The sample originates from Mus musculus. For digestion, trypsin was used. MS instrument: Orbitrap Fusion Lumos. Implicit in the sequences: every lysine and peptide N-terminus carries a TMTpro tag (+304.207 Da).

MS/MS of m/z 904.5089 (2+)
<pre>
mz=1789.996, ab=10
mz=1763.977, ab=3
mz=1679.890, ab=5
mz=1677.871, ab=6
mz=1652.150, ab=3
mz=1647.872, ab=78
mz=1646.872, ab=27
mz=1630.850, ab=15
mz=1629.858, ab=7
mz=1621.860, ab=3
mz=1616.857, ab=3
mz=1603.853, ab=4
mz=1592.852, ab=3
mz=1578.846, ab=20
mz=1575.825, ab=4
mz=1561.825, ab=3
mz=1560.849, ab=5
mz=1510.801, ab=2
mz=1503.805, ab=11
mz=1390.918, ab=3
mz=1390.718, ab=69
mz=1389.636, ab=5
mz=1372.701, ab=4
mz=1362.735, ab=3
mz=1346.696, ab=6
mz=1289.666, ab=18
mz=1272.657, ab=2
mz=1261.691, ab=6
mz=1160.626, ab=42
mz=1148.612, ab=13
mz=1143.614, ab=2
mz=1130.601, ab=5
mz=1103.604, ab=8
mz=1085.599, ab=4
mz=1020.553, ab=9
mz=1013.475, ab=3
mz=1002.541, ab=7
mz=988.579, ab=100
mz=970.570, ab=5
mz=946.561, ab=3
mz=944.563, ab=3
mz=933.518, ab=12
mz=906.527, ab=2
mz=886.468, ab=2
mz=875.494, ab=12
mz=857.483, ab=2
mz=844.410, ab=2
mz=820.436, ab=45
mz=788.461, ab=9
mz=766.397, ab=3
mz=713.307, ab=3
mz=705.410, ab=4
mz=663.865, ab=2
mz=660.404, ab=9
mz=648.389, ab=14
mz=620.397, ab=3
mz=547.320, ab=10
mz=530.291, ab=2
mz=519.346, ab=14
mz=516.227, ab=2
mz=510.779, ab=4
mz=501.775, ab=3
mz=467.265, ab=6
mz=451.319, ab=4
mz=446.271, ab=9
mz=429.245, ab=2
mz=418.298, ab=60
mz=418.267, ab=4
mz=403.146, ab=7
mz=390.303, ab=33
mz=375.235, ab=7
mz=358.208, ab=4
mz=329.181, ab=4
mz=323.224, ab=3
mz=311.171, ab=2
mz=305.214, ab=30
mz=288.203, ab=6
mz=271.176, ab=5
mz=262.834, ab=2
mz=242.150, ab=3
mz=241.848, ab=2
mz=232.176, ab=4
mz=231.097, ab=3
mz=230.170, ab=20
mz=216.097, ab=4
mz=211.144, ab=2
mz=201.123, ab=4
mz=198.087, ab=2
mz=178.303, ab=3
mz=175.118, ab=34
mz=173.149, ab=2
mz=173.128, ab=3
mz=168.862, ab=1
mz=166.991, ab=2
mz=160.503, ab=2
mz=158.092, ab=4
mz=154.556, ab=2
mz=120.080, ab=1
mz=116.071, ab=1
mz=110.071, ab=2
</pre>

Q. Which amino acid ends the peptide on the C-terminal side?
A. R = arginine.

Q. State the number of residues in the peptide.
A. Residues: 14.

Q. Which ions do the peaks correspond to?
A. 175.12 -> y1 +R, 288.20 -> y2 +I, 375.24 -> y3 +S, 446.27 -> y4 +A, 547.32 -> y5 +T, 660.40 -> y6 +L, 788.46 -> y7 +Q, 875.49 -> y8 +S, 988.58 -> y9 +L, 1103.60 -> y10 +D, 1160.63 -> y11 +G, 1289.67 -> y12 +E, 1390.72 -> y13 +T, 418.30 -> b1 +I, 519.35 -> b2 +T, 648.39 -> b3 +E, 705.41 -> b4 +G, 820.44 -> b5 +D, 933.52 -> b6 +L, 1020.55 -> b7 +S, 1148.61 -> b8 +Q, 1261.69 -> b9 +L, 1362.74 -> b10 +T, 158.09 -> y1-NH3, 271.18 -> y2-NH3, 358.21 -> y3-NH3, 429.25 -> y4-NH3, 530.29 -> y5-NH3, 857.48 -> y8-H2O, 970.57 -> y9-H2O, 1085.60 -> y10-H2O, 1372.70 -> y13-H2O, 1002.54 -> b7-H2O, 1130.60 -> b8-H2O, 1616.86 -> b13-NH3, 390.30 -> a1, 620.40 -> a3, 173.13 -> LS-CO internal, 198.09 -> SQ-H2O internal, 201.12 -> LS internal, 216.10 -> SQ internal, 231.10 -> TE internal, 242.15 -> QL internal, 311.17 -> LSQ-H2O internal, 329.18 -> LSQ internal, 403.15 -> TEGD internal, 305.21 -> tag ion

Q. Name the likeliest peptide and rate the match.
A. ITEGDLSQLTASIR, 99%